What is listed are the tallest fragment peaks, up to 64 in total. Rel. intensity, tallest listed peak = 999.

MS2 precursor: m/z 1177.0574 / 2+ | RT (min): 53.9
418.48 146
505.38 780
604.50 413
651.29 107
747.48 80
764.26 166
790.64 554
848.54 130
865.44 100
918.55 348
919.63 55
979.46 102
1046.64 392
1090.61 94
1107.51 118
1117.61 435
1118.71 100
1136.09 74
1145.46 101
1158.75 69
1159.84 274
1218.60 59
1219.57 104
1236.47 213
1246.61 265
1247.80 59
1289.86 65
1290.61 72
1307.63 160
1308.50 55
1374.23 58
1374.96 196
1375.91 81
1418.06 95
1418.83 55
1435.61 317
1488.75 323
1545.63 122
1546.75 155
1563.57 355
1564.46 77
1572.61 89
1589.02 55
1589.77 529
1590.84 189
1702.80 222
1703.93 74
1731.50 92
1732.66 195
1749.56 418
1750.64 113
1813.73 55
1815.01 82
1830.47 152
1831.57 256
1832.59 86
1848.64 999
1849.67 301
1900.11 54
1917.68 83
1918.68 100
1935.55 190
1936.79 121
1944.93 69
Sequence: NFM[Oxidation]ELLTNQEAQQWVSGWR - 0.99
Modified residues: oxidation on M3
Calculated monoisotopic mass: 2352.0957 Da
Share of listed intensity explained: 80%
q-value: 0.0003
Assignments:
mz,ion
418.48,y3
505.38,y4
604.50,y5
790.64,y6
918.55,y7
1117.61,y9
1246.61,y10
1488.75,y12
1589.77,y13
1702.80,y14
1944.93,y16
651.29,b5
764.26,b6
865.44,b7
979.46,b8
1107.51,b9
1236.47,b10
1307.63,b11
1435.61,b12
1563.57,b13
1749.56,b14
1848.64,b15
1572.61,y13-NH3
747.48,b6-NH3
848.54,b7-NH3
1090.61,b9-NH3
1218.60,b10-H2O
1219.57,b10-NH3
1290.61,b11-NH3
1545.63,b13-H2O
1546.75,b13-NH3
1732.66,b14-NH3
1046.64,y8 or y17(2+)
919.63,y7 M+1
1118.71,y9 M+1
1247.80,y10 M+1
1308.50,b11 M+1
1564.46,b13 M+1
1590.84,y13 M+1
1703.93,y14 M+1
1750.64,b14 M+1
1849.67,b15 M+1

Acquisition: Proteolysis was carried out with trypsin. Instrument: LTQ Orbitrap, CID. Fragment tolerance: 0.5 m/z.